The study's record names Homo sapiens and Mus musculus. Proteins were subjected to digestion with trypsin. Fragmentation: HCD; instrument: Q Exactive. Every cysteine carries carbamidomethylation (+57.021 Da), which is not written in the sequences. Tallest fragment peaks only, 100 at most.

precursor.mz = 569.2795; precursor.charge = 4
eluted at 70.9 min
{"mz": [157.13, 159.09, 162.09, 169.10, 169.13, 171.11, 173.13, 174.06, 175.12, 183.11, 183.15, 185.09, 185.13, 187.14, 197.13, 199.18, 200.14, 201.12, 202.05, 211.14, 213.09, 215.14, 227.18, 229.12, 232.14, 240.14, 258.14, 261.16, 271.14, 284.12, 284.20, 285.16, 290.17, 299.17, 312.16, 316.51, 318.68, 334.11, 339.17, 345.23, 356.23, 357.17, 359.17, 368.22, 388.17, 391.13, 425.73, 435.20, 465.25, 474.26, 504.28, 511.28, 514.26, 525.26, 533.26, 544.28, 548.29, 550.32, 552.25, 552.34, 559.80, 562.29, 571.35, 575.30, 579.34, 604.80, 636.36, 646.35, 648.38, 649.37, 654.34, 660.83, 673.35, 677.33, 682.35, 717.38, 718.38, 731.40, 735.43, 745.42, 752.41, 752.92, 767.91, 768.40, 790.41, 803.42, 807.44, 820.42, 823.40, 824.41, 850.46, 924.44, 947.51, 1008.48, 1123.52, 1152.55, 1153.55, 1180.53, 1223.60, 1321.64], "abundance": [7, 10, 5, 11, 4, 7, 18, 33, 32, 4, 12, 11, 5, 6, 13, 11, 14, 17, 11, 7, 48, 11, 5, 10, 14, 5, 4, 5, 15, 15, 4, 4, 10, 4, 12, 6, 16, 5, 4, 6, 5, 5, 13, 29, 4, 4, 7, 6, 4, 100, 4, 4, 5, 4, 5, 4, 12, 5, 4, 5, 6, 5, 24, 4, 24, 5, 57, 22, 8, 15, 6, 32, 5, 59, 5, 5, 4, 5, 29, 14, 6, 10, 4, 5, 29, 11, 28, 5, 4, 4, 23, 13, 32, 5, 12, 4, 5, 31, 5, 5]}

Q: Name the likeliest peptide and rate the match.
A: YDRLEIW(diox)DGFPDVGPHIGR (prob. 0.90)

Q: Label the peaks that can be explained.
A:
ion	m/z
immonium W	159.09
int. IG	171.11
y1	175.12
int. PD-CO	185.09
int. PD	213.09
y2	232.14
y5(2+)	290.17
int. PDV	312.16
y9(3+)	316.51
y6(2+)	318.68
int. W(diox)D	334.11
b5(2+)	339.17
y3	345.23
y7(2+)	368.22
int. W(diox)DG	391.13
y8(2+)	425.73
b3	435.20
y9(2+)	474.26
int. DRLE	514.26
y14(3+)	533.26
y5	579.34
y6	636.36
b5	677.33
y7	735.43
b6	790.41
y8	850.46
y9	947.51
b7	1008.48
b8	1123.52
b9	1180.53

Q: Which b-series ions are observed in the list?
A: b3, b5, b6, b7, b8 and b9.

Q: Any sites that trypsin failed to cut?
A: 1 in total, after R3.